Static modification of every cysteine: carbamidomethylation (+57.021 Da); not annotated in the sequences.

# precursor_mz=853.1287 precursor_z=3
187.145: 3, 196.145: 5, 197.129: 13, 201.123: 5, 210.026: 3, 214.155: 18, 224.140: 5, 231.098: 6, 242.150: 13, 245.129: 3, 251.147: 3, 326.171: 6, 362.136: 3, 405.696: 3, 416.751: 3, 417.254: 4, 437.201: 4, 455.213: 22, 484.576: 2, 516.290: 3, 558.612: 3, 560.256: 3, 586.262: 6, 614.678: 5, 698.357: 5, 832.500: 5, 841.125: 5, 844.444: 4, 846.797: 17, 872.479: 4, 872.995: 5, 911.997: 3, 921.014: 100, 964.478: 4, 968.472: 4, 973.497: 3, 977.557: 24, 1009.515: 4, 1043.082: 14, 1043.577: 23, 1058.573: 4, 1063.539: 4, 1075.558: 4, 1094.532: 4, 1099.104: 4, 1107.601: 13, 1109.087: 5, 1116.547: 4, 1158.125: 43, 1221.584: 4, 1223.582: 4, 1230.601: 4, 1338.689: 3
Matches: {"QLTEMLPSILNQLGADSLTSLRR via the M+1 peak": "very likely, 90%"}
Molecular formula: C109H190N32O36S
Calculated monoisotopic mass: 2555.3741 Da
Explained intensity: 74%
Protein: Transcription factor BTF3 (BTF3, P20290)
Location: 142-164
Taxon: Homo sapiens
Measured neutral mass: 2556.364 Da (M+1 peak)
Stretches of unproven order: Q1-L2, S8-D16, S17-R23
What each peak is:
- y17++, 921.014
- y21++, 1158.125
- y18++, 977.557
- y19++ isotope, 1043.577
- b4-NH3, 455.213
- a2, 214.155
- parent-H2O+++, 846.797
- y19++, 1043.082
- b2, 242.150
- y20++, 1107.601
- internal-TE, 231.098
- b3-NH3, 326.171
- b5-NH3, 586.262
- b6-H2O, 698.357
- internal-SI, 201.123
- y7, 832.500
- b2-H2O, 224.140
- y10-NH3, 1058.573
- y7++ isotope, 417.254
- y16++, 872.479
- y17-H2O++, 911.997
- internal-TEM, 362.136
- y7++, 416.751

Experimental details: The biological source of the sample is Homo sapiens. Conditions of this sample: material: lung tissue; clinical group: lung adenocarcinoma tumor; method: nanoLC-MS/MS, Q Exactive Plus, data-dependent, label-free. Protease used: trypsin. Fragmentation mode: HCD.